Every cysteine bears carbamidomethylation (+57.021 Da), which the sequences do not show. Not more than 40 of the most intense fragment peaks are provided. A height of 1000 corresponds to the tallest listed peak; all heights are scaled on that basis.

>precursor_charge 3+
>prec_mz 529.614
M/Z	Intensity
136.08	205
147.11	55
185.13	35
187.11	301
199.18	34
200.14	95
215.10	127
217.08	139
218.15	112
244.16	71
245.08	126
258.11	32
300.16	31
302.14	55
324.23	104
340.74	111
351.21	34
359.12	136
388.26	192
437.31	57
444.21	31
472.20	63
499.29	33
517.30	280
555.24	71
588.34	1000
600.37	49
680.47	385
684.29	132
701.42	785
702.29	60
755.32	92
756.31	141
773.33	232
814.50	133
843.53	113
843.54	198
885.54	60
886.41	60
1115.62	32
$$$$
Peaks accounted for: y6 at 588.34, y7 at 701.42, y5 at 517.30, b7 at 773.33, y4 at 388.26, b7-NH3 at 756.31, a2 at 217.08, b3 at 359.12, y8 at 814.50, b6-H2O at 684.29, b2 at 245.08, y2 at 218.15, y2-H2O at 200.14, b7-H2O at 755.32, b5-H2O at 555.24, b4 at 472.20, b6 at 702.29, y9 at 885.54, b8 at 886.41, internal TEA at 302.14, y1 at 147.11, internal AL at 185.13, y7++ at 351.21, y5-H2O at 499.29, internal AEG at 258.11, y11 at 1115.62, a4 at 444.21, internal EGL at 300.16
Rank 1: DENLTEALLAEGLAK 99%
Modifications: none
Chemical formula: C68H115N17O26
Monoisotopic mass: 1585.8199 Da
Share of listed intensity explained: 71%
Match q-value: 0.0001
Protein: Staphylococcal nuclease domain-containing protein 1 (LOC113498757, A0A7E5W287)
Precursor neutral mass: 1585.820 Da
Order not fixed by the main ion series: D1-E2, T5-E6, G12-L13

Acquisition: Species listed for the study: Spodoptera frugiperda and Trichoplusia ni. Recorded for this sample: strain: High Five; material: cells; extract: tryptic peptides, high pH reversed-phase prefractionated; method: MaxQuant Andromeda peak list, HCD FTMS. Cleaved with trypsin. Multiply charged fragments may be listed at their singly charged m/z, since the data were charge-deconvoluted.